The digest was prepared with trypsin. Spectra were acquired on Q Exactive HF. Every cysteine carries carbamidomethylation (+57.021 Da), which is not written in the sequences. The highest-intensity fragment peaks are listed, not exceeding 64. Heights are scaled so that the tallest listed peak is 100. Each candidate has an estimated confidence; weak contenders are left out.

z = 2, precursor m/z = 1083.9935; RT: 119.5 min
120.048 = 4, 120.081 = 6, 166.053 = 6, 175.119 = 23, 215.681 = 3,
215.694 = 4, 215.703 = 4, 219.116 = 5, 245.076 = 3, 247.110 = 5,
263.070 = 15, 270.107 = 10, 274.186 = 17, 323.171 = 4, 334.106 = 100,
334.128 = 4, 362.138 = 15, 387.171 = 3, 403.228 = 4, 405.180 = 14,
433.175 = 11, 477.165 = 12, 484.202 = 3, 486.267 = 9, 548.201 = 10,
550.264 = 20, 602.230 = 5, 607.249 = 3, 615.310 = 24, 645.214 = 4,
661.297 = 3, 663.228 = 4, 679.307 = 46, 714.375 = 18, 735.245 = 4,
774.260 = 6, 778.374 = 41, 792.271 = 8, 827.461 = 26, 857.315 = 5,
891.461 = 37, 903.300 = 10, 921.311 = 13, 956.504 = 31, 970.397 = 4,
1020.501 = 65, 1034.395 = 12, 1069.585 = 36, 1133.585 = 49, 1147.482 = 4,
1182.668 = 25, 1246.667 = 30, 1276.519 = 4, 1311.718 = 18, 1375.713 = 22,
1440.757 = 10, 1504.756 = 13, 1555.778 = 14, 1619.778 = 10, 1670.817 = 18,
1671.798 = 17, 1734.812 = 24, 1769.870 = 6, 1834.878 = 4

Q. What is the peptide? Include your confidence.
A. ADM(+15.99)VDDEELLELVEM(+15.99)EVR (confident)

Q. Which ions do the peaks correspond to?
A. {"175.119": "y1", "219.116": "int M(+15.99)V-CO", "245.076": "int DE", "247.110": "int M(+15.99)V", "263.070": "int DM(+15.99)", "270.107": "b3-CH4SO", "274.186": "y2", "334.106": "b3", "362.138": "int DM(+15.99)V", "403.228": "y3", "405.180": "a4", "433.175": "b4", "477.165": "int DM(+15.99)VD", "484.202": "b5-CH4SO", "486.267": "y4-CH4SO", "548.201": "b5", "550.264": "y4", "615.310": "y5-CH4SO", "645.214": "b6-H2O", "661.297": "y5-H2O", "663.228": "b6", "679.307": "y5", "714.375": "y6-CH4SO", "774.260": "b7-H2O", "778.374": "y6", "792.271": "b7", "827.461": "y7-CH4SO", "857.315": "b8-CH4SO", "891.461": "y7", "903.300": "b8-H2O", "921.311": "b8", "956.504": "y8-CH4SO", "970.397": "b9-CH4SO", "1020.501": "y8", "1034.395": "b9", "1069.585": "y9-CH4SO", "1133.585": "y9", "1147.482": "b10", "1182.668": "y10-CH4SO", "1246.667": "y10", "1276.519": "b11", "1311.718": "y11-CH4SO", "1375.713": "y11", "1440.757": "y12-CH4SO", "1504.756": "y12", "1555.778": "y13-CH4SO", "1619.778": "y13", "1670.817": "y14-CH4SO", "1734.812": "y14", "1769.870": "y15-CH4SO"}

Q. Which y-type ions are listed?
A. y1, y2, y3, y4, y5, y6, y7, y8, y9, y10, y11, y12, y13 and y14.

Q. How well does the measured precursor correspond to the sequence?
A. The computed m/z is 1083.9927; the error is therefore +0.8 ppm.

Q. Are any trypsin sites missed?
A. Missed cleavages: none.